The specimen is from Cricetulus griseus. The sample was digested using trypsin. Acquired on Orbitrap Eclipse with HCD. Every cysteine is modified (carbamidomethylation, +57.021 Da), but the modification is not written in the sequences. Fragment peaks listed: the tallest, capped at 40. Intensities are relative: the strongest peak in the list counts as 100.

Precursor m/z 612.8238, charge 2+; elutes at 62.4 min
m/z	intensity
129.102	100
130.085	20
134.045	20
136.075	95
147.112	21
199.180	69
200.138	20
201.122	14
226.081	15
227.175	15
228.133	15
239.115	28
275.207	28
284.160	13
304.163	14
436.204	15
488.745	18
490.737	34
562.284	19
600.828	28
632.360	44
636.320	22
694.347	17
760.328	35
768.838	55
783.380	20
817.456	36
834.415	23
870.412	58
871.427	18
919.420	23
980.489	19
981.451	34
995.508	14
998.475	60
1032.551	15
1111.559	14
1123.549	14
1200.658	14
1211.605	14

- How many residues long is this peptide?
  It has 11 residues.

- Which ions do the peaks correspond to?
  147.112	y1
436.204	y4
636.320	y6
783.380	y7
870.412	y8
998.475	y9
1111.559	y10
227.175	b2
129.102	y1-H2O
130.085	y1-NH3
981.451	y9-NH3
490.737	y9-H2O²⁺
199.180	a2

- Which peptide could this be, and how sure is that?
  {"ILQSFTVDSSK": 0.99}

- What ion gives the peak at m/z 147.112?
  The peak at m/z 147.112 belongs to y1, i.e. the last residue (K), charge 1+.

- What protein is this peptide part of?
  Filamin, beta (Flnb, G3HFM4), residues 1439 to 1449; it is shared, with other genes numbering 1.